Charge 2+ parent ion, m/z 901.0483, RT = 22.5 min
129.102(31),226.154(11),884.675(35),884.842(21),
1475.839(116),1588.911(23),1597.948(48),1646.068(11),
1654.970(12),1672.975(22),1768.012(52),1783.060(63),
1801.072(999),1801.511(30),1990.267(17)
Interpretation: VLLPKKTESHHKAKGK (fairly high)
Modified residues: none | Calculated monoisotopic mass: 1800.0734 Da | Intensity explained: 82%
Matched peaks:
- 129.102: y1-H2O
- 1475.839: y13
- 1588.911: y14
- 1597.948: b14
- 1654.970: b15
- 1801.072: prec

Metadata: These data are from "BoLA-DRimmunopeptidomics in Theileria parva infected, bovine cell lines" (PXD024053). The analysed material came from Bos taurus. The peptides under study were measured in the absence of a protease digestion step.